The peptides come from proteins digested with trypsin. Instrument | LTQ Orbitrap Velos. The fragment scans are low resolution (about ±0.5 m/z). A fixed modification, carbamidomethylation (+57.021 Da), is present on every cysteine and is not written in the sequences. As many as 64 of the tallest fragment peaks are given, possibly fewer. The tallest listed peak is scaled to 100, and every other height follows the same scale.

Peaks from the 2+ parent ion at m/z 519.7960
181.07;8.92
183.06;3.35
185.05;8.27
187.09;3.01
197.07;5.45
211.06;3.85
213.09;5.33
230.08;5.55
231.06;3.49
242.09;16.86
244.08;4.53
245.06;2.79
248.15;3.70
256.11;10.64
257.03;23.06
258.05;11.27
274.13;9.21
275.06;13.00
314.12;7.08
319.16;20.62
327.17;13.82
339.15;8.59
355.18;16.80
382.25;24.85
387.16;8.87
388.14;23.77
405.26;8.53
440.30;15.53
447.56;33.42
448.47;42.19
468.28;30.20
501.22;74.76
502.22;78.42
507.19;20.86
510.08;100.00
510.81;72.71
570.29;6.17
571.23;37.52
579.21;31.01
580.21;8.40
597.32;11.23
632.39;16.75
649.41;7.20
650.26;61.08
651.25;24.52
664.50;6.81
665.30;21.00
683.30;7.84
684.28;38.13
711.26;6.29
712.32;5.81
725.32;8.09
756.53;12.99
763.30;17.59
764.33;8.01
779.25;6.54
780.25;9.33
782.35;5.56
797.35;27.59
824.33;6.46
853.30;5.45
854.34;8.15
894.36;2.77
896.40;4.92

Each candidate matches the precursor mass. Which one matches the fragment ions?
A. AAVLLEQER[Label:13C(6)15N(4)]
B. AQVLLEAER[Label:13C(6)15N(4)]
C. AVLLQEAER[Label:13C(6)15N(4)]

A
b and y ions matched in the spectrum: 13 for A, 5 for B and 5 for C.

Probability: 99%
Annotation: {"510.81": "parent-H2O 2+", "684.28": "y5", "571.23": "y4", "579.21": "b6-H2O", "468.28": "b5", "797.35": "y6", "242.09": "b3", "355.18": "b4", "327.17": "a4", "597.32": "b6", "580.21": "b6-H2O iso1", "185.05": "y1", "854.34": "b8", "725.32": "b7", "314.12": "y2", "896.40": "y7"}